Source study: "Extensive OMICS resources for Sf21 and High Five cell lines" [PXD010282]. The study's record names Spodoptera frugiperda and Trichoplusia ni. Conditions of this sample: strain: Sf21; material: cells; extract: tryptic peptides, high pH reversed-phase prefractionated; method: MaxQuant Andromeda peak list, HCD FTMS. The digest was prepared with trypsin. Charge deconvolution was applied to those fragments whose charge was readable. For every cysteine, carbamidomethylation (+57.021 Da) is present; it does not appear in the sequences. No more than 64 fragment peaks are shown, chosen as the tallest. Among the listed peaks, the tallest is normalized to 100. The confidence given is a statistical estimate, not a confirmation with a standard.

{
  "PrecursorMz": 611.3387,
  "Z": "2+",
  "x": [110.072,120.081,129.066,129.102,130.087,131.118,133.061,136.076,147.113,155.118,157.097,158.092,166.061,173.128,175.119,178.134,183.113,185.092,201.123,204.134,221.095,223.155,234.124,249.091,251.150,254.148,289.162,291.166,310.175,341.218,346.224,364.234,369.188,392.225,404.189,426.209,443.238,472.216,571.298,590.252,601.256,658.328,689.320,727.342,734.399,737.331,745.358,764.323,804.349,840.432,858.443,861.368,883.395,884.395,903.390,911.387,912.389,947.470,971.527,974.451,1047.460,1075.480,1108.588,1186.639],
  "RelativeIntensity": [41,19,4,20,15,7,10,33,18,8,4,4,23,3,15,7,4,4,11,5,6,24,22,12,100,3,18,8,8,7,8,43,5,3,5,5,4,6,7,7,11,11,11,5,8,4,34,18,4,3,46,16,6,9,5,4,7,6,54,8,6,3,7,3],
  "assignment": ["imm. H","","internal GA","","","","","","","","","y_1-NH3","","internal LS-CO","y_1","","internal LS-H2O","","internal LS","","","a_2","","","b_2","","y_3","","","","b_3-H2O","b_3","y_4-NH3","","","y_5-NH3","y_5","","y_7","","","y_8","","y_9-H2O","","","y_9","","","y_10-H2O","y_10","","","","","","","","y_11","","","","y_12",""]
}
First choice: LHLLSSGAGPGGR, confident
Molecular formula: C52H88N18O16; Theoretical neutral mass: 1220.6626 Da; Bonds covered: 9 of 12; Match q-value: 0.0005; Neutral mass: 1220.663 Da; Order taken from the database: G7-A8, G9-P10